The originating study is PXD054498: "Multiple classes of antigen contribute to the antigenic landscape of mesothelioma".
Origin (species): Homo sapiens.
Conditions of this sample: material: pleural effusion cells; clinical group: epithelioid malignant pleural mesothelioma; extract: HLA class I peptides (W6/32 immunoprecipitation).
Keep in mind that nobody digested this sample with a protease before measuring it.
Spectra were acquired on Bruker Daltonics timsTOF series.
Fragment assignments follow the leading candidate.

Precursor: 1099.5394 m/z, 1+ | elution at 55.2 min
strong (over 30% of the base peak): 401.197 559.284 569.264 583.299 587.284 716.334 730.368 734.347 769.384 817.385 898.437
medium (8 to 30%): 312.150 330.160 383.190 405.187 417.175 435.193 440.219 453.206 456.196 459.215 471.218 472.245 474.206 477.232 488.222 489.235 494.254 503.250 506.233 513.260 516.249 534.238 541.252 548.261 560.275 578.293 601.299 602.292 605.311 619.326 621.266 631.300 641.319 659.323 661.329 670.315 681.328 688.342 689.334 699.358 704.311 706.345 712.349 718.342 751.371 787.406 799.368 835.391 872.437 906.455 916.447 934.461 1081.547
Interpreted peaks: 330.160 is b3; 383.190 is b4-H2O; 401.197 is b4; 405.187 is internal AWF; 435.193 is internal WFT; 506.233 is internal AWFT; 513.260 is y4; 559.284 is a5; 569.264 is b5-H2O; 587.284 is b5; 681.328 is y5-H2O; 699.358 is y5; 706.345 is a6; 716.334 is b6-H2O; 734.347 is b6; 817.385 is b7-H2O; 835.391 is b7; 906.455 is a8; 916.447 is b8-H2O; 934.461 is b8; 1081.547 is parent-H2O
Likeliest peptide: ESIAWFTVF (confidence 99%)
Theoretical neutral mass: 1098.5386 Da
Error: -5.9 ppm
Matched intensity: 48%
Backbone bonds with an ion: 6 of 8
Source protein: Acyl-CoA 6-desaturase (FADS2, O95864)
Residues: 144-152
Protein's organism: Homo sapiens
Neutral mass: 1098.532 Da
Order not shown by the fragments: E1-I3